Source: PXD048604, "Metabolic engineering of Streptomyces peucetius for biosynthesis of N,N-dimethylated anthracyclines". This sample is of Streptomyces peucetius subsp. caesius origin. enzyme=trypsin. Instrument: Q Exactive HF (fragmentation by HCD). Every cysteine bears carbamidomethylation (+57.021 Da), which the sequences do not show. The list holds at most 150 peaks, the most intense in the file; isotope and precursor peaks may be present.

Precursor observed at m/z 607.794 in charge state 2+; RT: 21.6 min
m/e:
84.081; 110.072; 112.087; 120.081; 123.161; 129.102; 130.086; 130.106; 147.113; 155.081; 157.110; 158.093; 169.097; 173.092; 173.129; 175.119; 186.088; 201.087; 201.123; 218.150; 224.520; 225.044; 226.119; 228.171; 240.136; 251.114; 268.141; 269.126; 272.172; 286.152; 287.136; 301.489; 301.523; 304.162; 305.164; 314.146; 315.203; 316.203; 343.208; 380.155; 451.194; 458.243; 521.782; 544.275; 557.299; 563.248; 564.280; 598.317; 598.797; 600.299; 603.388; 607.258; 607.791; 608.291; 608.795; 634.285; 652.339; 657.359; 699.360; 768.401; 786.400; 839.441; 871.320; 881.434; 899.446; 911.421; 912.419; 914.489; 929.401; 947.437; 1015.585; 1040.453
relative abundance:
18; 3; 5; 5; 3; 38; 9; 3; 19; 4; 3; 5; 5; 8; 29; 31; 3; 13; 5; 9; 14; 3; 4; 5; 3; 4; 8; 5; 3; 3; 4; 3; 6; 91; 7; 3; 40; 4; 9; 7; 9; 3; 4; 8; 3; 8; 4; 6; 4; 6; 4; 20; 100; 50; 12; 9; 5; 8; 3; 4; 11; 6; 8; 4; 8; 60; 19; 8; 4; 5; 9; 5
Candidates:
1) (-17.03)-QREALASGDER | almost certain, 99%
Elemental formula: C48H79N17O20; Protein match: DUF3043 domain-containing protein (OGH68_09525, A0ABY6I6W0); Precursor neutral mass: 1213.573 Da; Order not shown by the fragments: Q1-R2, E3-L5, S7-D9
Ions assigned: y1+ (175.119) | y2+ (304.162) | y5+ (563.248) | y6+ (634.285) | y9+ (947.437) | b2+ (268.141) | b6+ (652.339) | b9+ (911.421) | b10+ (1040.453) | y1-H2O+ (157.110) | y1-NH3+ (158.093) | y2-H2O+ (286.152) | y2-NH3+ (287.136) | b2-NH3+ (251.114) | b3-NH3+ (380.155) | b4-NH3+ (451.194) | b5-NH3+ (564.280) | precursor-H2O++ (598.797) | precursor++ (607.791) | imm R-NH3 (112.087) | y2+ M+1 (305.164) | precursor++ M+1 (608.291) | precursor++ M+2 (608.795) | b9+ M+1 (912.419)
Apparently also in the isolation window: EAVKELGGDPAK (2+), giving y1+ (147.113) | b2+ (201.087) | y2+ (218.150) | y3+ (315.203) | y6+ (544.275) | y7+ (657.359) | y8+ (786.400) | b9+ (899.446) | y9+ (914.489)